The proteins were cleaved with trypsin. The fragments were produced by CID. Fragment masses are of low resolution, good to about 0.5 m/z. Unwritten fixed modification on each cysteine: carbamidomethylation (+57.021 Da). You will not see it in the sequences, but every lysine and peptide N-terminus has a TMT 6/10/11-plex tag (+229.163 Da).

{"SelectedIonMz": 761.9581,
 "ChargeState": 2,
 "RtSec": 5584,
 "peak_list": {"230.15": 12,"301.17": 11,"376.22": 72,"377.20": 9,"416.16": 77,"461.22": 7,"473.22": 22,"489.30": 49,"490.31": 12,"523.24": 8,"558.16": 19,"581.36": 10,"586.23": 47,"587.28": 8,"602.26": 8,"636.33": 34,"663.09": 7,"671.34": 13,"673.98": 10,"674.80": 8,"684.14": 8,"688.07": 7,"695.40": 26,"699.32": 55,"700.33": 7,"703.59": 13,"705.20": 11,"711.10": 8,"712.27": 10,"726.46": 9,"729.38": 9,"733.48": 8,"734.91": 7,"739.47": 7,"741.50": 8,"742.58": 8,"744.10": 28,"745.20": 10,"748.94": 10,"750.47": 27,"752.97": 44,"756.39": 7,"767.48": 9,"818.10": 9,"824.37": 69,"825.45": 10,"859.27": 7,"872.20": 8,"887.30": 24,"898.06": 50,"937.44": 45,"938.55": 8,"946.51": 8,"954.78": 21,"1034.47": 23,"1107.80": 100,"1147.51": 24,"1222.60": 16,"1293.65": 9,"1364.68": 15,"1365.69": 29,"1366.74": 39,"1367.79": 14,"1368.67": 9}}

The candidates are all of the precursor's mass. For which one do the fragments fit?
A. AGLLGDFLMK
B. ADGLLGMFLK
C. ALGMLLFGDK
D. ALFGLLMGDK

ADGLLGMFLK, labeled B. Matching b and y ions: 6 for A, 17 for B, 7 for C and 4 for D.

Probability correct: 0.99
Ions assigned:
376.22 y1 +K
489.30 y2 +L
636.33 y3 +F
767.48 y4 +M
824.37 y5 +G
937.44 y6 +L
1107.80 y8 +GL
1222.60 y9 +D
301.17 b1 +A
416.16 b2 +D
473.22 b3 +G
586.23 b4 +L
699.32 b5 +L
756.39 b6 +G
887.30 b7 +M
1034.47 b8 +F
1147.51 b9 +L
558.16 a4
671.34 a5
752.97 p-H2O²⁺
377.20 y1 isotope
490.31 y2 isotope
587.28 b4 isotope
700.33 b5 isotope
825.45 y5 isotope
938.55 y6 isotope